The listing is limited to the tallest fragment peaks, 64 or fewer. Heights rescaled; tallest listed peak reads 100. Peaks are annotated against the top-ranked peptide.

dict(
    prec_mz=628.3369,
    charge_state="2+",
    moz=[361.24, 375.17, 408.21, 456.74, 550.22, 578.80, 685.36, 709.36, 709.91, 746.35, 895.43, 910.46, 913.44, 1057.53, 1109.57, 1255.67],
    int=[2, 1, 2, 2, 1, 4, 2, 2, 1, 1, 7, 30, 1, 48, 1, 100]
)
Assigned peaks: 361.24 y2 | 910.46 y7 | 1057.53 y8 | 578.80 y9^2 | 709.36 b6 | 895.43 b8 | 1109.57 b9 | 1255.67 p | 550.22 internal-PEHAD
Interpretation: VVFPEHADK(hib)K
Probability: 0.85
Lower-ranked matches: nothing close
Mass error: -1.3 ppm | Bonds covered: 6 of 9 | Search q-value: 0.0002 | Source protein: FGGY carbohydrate kinase domain-containing protein (Fggy, A2AJL3)

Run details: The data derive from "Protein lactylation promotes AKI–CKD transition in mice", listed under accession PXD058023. Source organism: Mus musculus. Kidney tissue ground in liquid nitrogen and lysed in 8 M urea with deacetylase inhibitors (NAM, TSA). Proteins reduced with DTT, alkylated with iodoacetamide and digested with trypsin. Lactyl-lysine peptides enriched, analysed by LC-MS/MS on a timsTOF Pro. Digestion: trypsin. Recorded on timsTOF Pro. Where isotope peaks gave a fragment's charge, it was converted to its singly charged m/z.